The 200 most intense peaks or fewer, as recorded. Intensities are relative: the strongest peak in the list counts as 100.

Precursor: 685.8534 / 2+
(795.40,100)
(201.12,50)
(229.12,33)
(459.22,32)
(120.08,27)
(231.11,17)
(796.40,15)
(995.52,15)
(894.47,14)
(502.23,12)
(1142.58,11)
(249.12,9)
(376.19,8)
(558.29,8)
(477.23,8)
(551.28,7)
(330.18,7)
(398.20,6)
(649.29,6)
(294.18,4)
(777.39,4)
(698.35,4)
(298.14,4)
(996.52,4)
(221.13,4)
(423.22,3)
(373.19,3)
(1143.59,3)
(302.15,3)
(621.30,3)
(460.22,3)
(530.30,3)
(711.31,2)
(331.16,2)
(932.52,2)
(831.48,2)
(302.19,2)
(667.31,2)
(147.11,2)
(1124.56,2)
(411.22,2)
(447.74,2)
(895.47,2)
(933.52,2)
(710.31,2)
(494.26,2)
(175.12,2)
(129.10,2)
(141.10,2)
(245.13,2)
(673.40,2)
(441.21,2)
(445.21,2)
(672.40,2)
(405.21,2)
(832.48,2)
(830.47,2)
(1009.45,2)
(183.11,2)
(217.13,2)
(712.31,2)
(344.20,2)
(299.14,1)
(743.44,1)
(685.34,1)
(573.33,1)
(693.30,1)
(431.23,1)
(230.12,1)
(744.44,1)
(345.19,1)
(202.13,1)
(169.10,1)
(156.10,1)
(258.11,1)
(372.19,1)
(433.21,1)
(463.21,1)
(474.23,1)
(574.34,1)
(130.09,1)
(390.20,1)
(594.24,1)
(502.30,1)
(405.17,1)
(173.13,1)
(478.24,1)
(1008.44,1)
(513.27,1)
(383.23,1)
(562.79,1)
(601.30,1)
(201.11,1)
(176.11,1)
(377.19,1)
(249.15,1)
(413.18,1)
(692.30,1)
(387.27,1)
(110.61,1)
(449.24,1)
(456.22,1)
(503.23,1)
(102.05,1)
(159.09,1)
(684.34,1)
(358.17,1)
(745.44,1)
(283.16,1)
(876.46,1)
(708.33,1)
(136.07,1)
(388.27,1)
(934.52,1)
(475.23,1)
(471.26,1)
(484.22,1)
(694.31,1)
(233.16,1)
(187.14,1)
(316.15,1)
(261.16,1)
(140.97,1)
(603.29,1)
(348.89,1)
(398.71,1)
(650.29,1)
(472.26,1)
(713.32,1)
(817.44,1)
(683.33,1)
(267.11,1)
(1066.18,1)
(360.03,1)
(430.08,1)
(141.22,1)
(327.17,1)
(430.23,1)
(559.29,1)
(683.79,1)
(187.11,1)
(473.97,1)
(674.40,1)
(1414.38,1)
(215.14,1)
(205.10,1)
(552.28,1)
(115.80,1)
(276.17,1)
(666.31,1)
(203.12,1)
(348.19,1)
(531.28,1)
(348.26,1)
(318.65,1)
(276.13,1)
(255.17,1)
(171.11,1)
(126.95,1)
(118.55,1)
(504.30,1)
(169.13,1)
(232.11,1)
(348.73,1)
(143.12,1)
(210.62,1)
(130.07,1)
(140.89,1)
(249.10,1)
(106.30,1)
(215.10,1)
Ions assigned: 147.11 = y1; 294.18 = y2; 423.22 = y3; 494.26 = y4; 551.28 = y5; 698.35 = y6; 795.40 = y7; 398.20 = y7^2; 894.47 = y8; 447.74 = y8^2; 995.52 = y9; 1142.58 = y10; 229.12 = b2; 376.19 = b3; 477.23 = b4; 129.10 = y1-18; 130.09 = y1-17; 276.17 = y2-18; 405.21 = y3-18; 777.39 = y7-18; 876.46 = y8-18; 562.79 = y10-18^2; 358.17 = b3-18; 459.22 = b4-18; 558.29 = b5-18; 201.12 = a2; 348.19 = a3; 449.24 = a4; 205.10 = int FG; 217.13 = int PF-28; 221.13 = int FT-28; 231.11 = int FT-18; 233.16 = int IF-28; 245.13 = int PF; 249.12 = int FT; 258.11 = int GAE; 261.16 = int IF; 276.13 = int FGA; 302.15 = int PFG; 344.20 = int VPF; 373.19 = int PFGA; 502.23 = int PFGAE; 649.29 = int PFGAEF; 102.05 = Imm-E; 120.08 = Imm-F; 202.13 = a2+i; 230.12 = b2+i; 232.11 = int FT-18+i; 377.19 = b3+i; 398.71 = y7^2+i; 460.22 = b4-18+i; 478.24 = b4+i; 503.23 = int PFGAE+i; 552.28 = y5+i; 559.29 = b5-18+i; 650.29 = int PFGAEF+i; 796.40 = y7+i; 895.47 = y8+i; 996.52 = y9+i; 1143.59 = y10+i
Possible peptides:
1) DIFTVPFGAEFK: almost certain
Mods: none | Elemental formula: C67H95N13O18 | Error: +0.3 ppm | Matched intensity: 78% | Bonds covered: 10 of 11 | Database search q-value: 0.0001 | Protein's organism: Marchantia polymorpha | Residues the ladder does not order: D1-I2
Likely interfering peptide: EHGADTVPAEITSAVADVLR (3+, m/z 684.35): 175.12 = y1; 267.11 = b2; 387.27 = y3; 502.30 = y4; 573.33 = y5; 672.40 = y6; 710.31 = b7; 743.44 = y7; 830.47 = y8

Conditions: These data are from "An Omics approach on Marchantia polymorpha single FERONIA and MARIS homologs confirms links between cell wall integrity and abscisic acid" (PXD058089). The sample under study is from Marchantia polymorpha. Conditions of this sample: run type: fraction series; material: thallus with rhizoids; pooled conditions: Tak-1, Tak-2, Mpfer-1, Mpmri-1; extract: strong cation exchange fractionation; fraction: SCX fraction 7. The protein sample was treated with trypsin for digestion. Recorded with HCD fragmentation (instrument: Q Exactive Plus).